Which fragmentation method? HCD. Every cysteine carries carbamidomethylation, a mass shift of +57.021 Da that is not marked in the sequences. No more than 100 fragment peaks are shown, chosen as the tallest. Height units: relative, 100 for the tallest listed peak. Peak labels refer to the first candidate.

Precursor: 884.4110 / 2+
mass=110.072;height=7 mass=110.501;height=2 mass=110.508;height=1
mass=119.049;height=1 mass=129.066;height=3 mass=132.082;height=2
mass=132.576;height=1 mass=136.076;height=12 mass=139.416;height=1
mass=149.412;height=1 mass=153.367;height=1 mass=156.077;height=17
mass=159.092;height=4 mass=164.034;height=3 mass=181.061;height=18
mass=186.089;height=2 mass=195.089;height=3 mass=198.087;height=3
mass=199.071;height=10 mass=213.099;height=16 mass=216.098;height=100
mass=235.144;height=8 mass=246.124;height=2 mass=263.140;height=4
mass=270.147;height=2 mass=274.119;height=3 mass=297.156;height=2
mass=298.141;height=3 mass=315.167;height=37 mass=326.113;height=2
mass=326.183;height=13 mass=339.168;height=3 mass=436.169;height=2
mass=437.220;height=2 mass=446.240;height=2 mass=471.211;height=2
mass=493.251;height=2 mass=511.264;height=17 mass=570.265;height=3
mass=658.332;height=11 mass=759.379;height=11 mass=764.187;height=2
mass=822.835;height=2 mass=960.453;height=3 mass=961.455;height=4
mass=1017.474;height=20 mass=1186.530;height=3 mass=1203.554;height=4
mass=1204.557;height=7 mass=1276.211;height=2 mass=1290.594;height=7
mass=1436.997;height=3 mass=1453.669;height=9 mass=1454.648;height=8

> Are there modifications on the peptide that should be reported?
No, there is none to report.

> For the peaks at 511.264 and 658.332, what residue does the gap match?
Gap: 147.068 | Match: phenylalanine (F) | Residue mass: 147.068

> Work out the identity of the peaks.
216.10 b2+
315.17 b3+
1017.47 y10+
511.26 y5+
156.08 y1+
213.10 y2+
326.18 y3+
136.08 Y immonium
658.33 y6+
759.38 y7+
199.07 b2-NH3+
235.14 int. VY-CO
110.07 H immonium
1290.59 y12+
1203.55 y11+
263.14 int. VY
159.09 W immonium
195.09 y2-H2O+
274.12 int. SW
298.14 b3-NH3+
1186.53 y11-NH3+
960.45 y9+
198.09 b2-H2O+
446.24 int. FGQL
297.16 b3-H2O+
186.09 int. GQ
246.12 int. SW-CO

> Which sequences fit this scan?
SQVYSWGSNTFGQLGH - secure

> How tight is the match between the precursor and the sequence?
The expected m/z is 884.4079, making the error +3.5 ppm.

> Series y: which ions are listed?
y1, y2, y3, y5, y6, y7, y9, y10, y11 and y12.

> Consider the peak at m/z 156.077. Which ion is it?
m/z 156.077: y1+, the last residue (H), charge 1+.

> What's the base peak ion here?
m/z 216.098 is b2+: the first 2 residues (SQ), charge 1+.